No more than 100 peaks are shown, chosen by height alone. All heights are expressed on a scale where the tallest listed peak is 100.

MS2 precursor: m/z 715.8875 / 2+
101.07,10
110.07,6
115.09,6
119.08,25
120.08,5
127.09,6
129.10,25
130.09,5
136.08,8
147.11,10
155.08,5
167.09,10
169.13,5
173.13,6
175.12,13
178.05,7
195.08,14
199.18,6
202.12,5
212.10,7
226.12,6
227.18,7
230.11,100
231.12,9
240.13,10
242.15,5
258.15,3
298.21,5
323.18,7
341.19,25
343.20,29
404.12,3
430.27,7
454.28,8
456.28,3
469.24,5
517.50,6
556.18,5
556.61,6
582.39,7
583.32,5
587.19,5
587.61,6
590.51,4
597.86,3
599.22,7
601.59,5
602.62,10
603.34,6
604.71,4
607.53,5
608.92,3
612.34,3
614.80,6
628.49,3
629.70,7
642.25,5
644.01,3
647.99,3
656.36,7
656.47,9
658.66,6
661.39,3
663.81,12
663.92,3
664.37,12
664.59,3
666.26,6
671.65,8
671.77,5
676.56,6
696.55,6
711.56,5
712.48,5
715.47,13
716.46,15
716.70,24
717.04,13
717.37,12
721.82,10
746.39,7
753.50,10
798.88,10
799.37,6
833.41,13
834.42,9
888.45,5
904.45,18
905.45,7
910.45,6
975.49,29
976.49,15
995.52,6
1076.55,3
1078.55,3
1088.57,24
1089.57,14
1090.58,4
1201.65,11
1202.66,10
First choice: TQILAASYELH(cam)K
Probability correct: 90%
Alternative assignments: none close
Modified residues: carbamidomethylation on H11 | Bond coverage: 10 of 11 | Taxon: Homo sapiens | Neutral mass: 1429.760 Da | Stretches of unproven order: T1-Q2
Ion assignments: 101.07 immonium Q; 110.07 immonium H; 129.10 y1-H2O; 130.09 y1-NH3; 136.08 immonium Y; 147.11 y1; 202.12 a2; 212.10 b2-H2O; 230.11 b2; 231.12 b2 isotope; 298.21 internal ILA; 323.18 y2-H2O; 341.19 y2; 343.20 b3; 454.28 y3; 456.28 b4; 583.32 y4; 656.36 y11-H2O++; 746.39 y5; 833.41 y6; 904.45 y7; 905.45 y7 isotope; 975.49 y8; 976.49 y8 isotope; 1088.57 y9; 1089.57 y9 isotope; 1090.58 y9 2nd isotope; 1201.65 y10; 1202.66 y10 isotope

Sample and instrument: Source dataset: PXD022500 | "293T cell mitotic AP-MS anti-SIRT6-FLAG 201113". Sample source (organism): Homo sapiens. Recorded for this sample: strain: HEK293T; material: cells; treatment: paclitaxel (mitotic arrest); time: mitosis; medium: DMEM with 10% fetal bovine serum; extract: anti-FLAG immunoprecipitation, in-gel digest. Proteins were cut into peptides with trypsin. The mass spectrometer used was Q Exactive HF, with HCD as the fragmentation method.